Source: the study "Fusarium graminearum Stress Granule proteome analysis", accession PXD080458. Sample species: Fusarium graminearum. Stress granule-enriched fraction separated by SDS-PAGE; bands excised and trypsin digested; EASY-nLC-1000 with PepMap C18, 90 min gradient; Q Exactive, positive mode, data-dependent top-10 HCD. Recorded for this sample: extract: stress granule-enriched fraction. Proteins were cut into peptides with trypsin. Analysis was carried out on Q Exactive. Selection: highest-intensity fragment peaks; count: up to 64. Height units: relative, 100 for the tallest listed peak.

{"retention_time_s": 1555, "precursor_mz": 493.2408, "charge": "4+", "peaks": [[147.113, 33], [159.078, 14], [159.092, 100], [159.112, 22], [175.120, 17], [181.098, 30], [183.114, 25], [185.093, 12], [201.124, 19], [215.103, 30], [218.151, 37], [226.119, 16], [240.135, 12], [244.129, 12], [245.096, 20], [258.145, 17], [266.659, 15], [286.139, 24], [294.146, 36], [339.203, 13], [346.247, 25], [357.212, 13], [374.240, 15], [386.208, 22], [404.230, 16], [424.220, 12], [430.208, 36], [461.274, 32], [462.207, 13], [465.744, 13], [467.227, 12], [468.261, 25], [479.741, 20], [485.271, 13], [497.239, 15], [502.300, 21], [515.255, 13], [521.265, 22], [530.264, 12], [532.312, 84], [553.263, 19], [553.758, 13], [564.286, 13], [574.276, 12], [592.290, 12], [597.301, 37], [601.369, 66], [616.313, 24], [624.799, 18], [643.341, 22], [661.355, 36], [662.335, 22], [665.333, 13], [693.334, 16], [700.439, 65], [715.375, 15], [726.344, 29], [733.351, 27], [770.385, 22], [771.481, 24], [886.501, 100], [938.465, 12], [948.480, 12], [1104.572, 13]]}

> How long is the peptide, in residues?
The peptide is 19 residues long.

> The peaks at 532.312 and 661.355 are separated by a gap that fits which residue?
Between the peaks lies a gap of 129.043, matching glutamate (E), for which the residue mass is 129.043.

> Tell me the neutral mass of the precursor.
Result 1968.934 Da; calc: (m/z − 1.00728) × 4.

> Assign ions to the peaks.
147.113: y1 +K
218.151: y2 +A
346.247: y3 +K
461.274: y4 +D
532.312: y5 +A
266.659: y5²⁺
661.355: y6 +E
424.220: y7²⁺ +W
948.480: y8 +T
1104.572: y10 +GV
770.385: y15²⁺
245.096: b2 +M[Oxidation]P
462.207: b10²⁺
201.124: y2-NH3
258.145: y5-NH3²⁺
643.341: y6-H2O
465.744: y8-H2O²⁺
181.098: b2-CH4SO
553.263: b12-H2O²⁺
226.119: SVG-H2O internal
244.129: SVG internal
386.208: ADKA internal
159.092: immonium W

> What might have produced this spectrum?
1. M[Oxidation]PSVGPGSHGVTWEADKAK 0.99
Likely also present: VDAVVQNIK (2+, m/z 493.29): b2 215.103, b3 286.139, y3 374.240, y4 502.300, y5 601.369, y6 700.439, y8 886.501